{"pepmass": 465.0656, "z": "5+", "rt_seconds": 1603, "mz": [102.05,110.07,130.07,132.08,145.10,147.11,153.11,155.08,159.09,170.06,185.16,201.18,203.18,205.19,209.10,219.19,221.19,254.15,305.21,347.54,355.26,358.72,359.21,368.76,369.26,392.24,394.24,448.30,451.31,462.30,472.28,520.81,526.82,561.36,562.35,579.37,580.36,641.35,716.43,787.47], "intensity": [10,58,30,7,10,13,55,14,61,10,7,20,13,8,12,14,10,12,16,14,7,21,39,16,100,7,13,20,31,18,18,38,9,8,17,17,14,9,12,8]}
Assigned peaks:
451.31,y1 +K[iTRAQ8plex]
579.37,y2 +Q
716.43,y3 +H
358.72,y3++
787.47,y4 +A
394.24,y4++
472.28,y6++ +GV
520.81,y7++ +P
347.54,y7+++
369.26,b1++ +[iTRAQ8plex]-K[iTRAQ8plex]
462.30,b2++ +W
526.82,b3++ +E
641.35,b6++ +GGD
562.35,y2-NH3
155.08,int PG
209.10,int AH
102.05,immonium E
110.07,immonium H
159.09,immonium W
305.21,tag ion
Matches:
1) [iTRAQ8plex]-K[iTRAQ8plex]WEGGDPGVAHQK[iTRAQ8plex], 0.99
Mods: an iTRAQ 8-plex tag on the N-terminus, an iTRAQ 8-plex tag on K1 and an iTRAQ 8-plex tag on K13
Calculated monoisotopic mass: 2320.3056 Da
Explained intensity: 61%
Backbone bonds with an ion: 9 of 12
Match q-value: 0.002
Protein match: Heat shock protein family A (Hsp70) member 12B (HSPA12B, A0A8C2QV35)
Observed mass: 2320.292 Da
Residues whose order the peaks leave open: G4-D6, G8-V9

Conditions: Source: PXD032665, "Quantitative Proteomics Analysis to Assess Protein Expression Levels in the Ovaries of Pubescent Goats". The sample was prepared from Capra hircus. Protease: trypsin. Instrument: Q Exactive HF.